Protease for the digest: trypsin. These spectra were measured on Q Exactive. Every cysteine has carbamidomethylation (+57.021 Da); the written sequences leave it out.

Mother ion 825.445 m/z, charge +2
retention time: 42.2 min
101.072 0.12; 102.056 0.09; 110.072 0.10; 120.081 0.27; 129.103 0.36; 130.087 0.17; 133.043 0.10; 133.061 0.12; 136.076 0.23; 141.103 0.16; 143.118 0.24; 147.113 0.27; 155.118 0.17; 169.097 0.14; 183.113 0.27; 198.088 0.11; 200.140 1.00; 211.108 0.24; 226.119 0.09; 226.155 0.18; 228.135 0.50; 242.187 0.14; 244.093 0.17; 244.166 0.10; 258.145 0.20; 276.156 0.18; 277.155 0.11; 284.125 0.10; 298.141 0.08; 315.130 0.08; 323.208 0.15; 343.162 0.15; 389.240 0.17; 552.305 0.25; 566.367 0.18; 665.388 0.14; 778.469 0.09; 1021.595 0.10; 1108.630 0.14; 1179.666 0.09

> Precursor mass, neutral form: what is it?
Neutral mass: 1648.875 Da; formula: (m/z − 1.00728) × 2.

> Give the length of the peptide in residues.
The peptide has 15 residues.

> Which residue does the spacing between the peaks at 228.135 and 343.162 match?
The spacing comes out at 115.027. That corresponds to aspartate (D), residue mass 115.027.

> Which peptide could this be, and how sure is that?
#1 NLDQASGSVLLYLEK [99%]

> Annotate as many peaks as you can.
200.140 a2, 228.135 b2, 129.103 y1-H2O, 147.113 y1, 552.305 y4, 211.108 b2-NH3, 136.076 Y immonium, 258.145 y2-H2O, 276.156 y2, 244.093 internal DQ, 389.240 y3, 130.087 y1-NH3, 343.162 b3, 665.388 y5, 1108.630 y10, 101.072 Q immonium, 277.155 internal LY, 1021.595 y9, 102.056 E immonium, 1179.666 y11, 778.469 y6, 315.130 internal DQA

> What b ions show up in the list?
b2 and b3.

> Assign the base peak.
Ion a2 is the peak at m/z 200.140: the first 2 residues (NL), charge 1+, minus CO.

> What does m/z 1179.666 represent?
m/z 1179.666 is y11: the last 11 residues (ASGSVLLYLEK), charge 1+.

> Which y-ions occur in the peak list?
y1, y2, y3, y4, y5, y6, y9, y10 and y11.